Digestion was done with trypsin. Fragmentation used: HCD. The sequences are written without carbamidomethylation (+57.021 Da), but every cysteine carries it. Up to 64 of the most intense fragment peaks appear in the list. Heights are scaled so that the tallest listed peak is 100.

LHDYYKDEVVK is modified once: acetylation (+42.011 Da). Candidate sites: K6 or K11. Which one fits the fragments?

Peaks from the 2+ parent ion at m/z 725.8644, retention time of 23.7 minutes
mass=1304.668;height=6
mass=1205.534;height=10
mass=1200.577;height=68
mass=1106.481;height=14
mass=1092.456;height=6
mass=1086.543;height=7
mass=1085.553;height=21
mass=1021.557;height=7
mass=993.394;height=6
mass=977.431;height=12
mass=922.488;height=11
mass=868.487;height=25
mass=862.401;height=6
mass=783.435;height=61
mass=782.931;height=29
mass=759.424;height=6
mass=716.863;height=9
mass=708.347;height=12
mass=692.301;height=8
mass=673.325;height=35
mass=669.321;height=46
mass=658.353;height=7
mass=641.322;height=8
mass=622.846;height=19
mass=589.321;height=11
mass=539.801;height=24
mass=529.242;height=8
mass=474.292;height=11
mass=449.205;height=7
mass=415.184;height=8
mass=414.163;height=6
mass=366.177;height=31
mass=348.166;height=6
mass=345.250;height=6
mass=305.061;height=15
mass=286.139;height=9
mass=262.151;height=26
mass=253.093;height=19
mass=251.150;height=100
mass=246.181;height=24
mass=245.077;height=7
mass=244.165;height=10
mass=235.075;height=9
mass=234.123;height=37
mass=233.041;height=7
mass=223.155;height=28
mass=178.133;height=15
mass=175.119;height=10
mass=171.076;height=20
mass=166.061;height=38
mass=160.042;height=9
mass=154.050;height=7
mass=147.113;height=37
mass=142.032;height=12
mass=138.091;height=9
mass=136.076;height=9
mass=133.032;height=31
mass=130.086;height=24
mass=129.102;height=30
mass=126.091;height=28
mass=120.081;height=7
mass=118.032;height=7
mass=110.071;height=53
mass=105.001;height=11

The site that agrees with y1 at 147.113, y2 at 246.181 and b8 at 1106.481 is K6 and not K11. K6 carries the modification: LHDYYK(+42.01)DEVVK.

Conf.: highly likely
Ions assigned: y1 147.11 | y2 246.18 | y3 345.25 | y4 474.29 | y5 589.32 | y6 759.42 | y7 922.49 | y8 1085.55 | y9 1200.58 | y10^2 669.32 | b2 251.15 | b3 366.18 | b4 529.24 | b5 692.30 | b6 862.40 | b7 977.43 | b8 1106.48 | b9 1205.53 | y1-H2O 129.10 | y1-NH3 130.09 | b3-H2O 348.17 | a2 223.16 | p-H2O^2 716.86 | int DE 245.08 | int HD 253.09 | int K(+42.01)D 286.14 | int K(+42.01)DE 415.18 | int YK(+42.01)D 449.21 | Imm-H 110.07 | Imm-K(ac)-NH3 126.09 | Imm-Y 136.08